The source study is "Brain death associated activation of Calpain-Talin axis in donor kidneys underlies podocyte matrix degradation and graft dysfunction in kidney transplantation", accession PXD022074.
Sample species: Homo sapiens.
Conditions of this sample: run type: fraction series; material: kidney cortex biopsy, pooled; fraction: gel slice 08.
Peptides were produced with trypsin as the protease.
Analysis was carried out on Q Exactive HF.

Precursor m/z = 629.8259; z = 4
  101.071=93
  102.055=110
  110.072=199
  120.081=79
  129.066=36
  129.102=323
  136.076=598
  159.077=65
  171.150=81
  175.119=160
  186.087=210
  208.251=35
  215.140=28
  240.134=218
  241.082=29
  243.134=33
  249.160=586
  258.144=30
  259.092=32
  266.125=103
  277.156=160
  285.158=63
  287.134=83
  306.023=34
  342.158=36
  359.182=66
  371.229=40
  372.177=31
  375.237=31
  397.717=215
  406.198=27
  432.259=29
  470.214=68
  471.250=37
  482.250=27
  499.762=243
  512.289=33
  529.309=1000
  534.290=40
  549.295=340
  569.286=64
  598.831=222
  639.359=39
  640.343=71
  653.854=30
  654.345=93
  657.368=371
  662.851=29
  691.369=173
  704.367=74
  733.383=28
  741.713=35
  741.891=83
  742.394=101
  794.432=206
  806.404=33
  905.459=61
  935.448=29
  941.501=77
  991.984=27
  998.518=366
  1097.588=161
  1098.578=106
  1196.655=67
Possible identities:
#1 LYEKLEEETGQVVGFHQPGSIR (confidence 99%)
PTMs: none; Molecular formula: C112H174N30O36; Intensity explained: 90%; From protein: Dimethylglycine dehydrogenase, mitochondrial (DMGDH, Q9UI17); Protein's organism: Homo sapiens; Order taken from the database: L1-Y2, S20-I21
Fragment matches:
101.071 → imm Q
102.055 → imm E
110.072 → imm H
120.081 → imm F
136.076 → imm Y
159.077 → TG internal
175.119 → y1
186.087 → GQ internal
215.140 → LE-CO internal
240.134 → EK-H2O internal
241.082 → EE-H2O internal
243.134 → LE internal
249.160 → a2
258.144 → EK internal
259.092 → EE internal
266.125 → HQ internal
277.156 → b2
285.158 → GQV internal
287.134 → TGQ internal
342.158 → GFH internal
371.229 → EKL internal
372.177 → LEE internal
375.237 → y3
397.717 → y7 2+
406.198 → b3
432.259 → y4
470.214 → GFHQ internal
471.250 → y8 2+
499.762 → y9 2+
512.289 → y5-NH3
529.309 → y5
534.290 → b4
549.295 → y10 2+
598.831 → y11 2+
639.359 → y6-H2O
640.343 → y6-NH3
653.854 → y12-H2O 2+
654.345 → y12-NH3 2+
657.368 → y6
662.851 → y12 2+
691.369 → y13 2+
704.367 → y19 3+
733.383 → y14-NH3 2+
741.891 → y14 2+
742.394 → y14 2+ isotope
794.432 → y7
806.404 → y15 2+
905.459 → b7
935.448 → y17 2+
941.501 → y8
991.984 → y18 2+
998.518 → y9
1097.588 → y10
1196.655 → y11